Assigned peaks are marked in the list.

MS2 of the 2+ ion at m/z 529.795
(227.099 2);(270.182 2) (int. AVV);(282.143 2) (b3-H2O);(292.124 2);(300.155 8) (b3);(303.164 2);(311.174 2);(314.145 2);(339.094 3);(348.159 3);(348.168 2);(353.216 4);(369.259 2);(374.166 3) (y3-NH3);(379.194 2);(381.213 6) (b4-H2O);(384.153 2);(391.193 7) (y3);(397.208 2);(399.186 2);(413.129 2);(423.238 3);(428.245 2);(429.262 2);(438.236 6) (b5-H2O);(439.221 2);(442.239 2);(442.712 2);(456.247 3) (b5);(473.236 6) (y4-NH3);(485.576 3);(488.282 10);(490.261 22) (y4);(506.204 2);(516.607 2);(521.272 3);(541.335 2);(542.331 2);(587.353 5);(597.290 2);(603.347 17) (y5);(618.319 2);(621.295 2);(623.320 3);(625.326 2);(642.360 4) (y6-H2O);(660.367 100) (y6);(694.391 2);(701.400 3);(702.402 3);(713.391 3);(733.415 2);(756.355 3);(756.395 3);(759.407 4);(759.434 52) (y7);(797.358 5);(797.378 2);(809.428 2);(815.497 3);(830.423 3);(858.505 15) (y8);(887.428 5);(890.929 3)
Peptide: EAVVGIVSER
How sure: 0.99
Mods: none
Chemical formula: C45H79N13O16
Calculated monoisotopic mass: 1057.5768 Da
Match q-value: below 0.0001
Source protein: CBS domain containing protein (CCNA_02709, A0A0H3CBA0)
Position in protein: 45-54
Protein's organism: Caulobacter vibrioides
Residues the ladder does not order: E1-A2, S8-R10

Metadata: Taxonomy: Caulobacter vibrioides NA1000. The sample: strain: NA1000; material: whole cells. Protein digestion was performed with trypsin. Analysis was carried out on timsTOF Pro.